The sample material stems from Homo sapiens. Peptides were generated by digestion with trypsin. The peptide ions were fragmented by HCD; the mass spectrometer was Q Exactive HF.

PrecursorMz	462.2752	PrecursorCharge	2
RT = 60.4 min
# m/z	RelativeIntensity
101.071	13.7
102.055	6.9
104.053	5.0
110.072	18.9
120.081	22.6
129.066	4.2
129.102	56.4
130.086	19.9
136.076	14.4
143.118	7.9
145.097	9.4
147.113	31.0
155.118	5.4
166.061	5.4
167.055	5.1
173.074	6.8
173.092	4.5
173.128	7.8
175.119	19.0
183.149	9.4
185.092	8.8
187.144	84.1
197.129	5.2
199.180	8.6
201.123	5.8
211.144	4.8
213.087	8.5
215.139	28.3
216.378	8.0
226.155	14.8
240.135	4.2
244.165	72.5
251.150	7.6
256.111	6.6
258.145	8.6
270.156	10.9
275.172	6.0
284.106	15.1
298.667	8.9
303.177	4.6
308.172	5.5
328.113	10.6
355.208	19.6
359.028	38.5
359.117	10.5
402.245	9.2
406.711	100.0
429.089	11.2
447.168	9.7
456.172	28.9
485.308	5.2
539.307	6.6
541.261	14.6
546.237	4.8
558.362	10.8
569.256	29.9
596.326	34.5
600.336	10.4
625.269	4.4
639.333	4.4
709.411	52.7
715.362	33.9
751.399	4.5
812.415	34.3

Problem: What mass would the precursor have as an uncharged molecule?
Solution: 922.536 Da, the result of (m/z minus 1.00728) times 2.

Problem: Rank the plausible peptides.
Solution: TILGHVQR
Match probability: 99%

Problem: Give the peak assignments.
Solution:
| m/z | ion |
|---|---|
| 175.119 | y1 |
| 303.177 | y2 |
| 402.245 | y3 |
| 539.307 | y4 |
| 270.156 | y4²⁺ |
| 596.326 | y5 |
| 298.667 | y5²⁺ |
| 709.411 | y6 |
| 355.208 | y6²⁺ |
| 215.139 | b2 |
| 197.129 | b2-H2O |
| 187.144 | a2 |
| 308.172 | int(LGH) |
| 101.071 | immonium Q |
| 110.072 | immonium H |

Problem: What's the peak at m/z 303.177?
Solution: Peak m/z 303.177 -> y2: the last 2 residues (QR), charge 1+.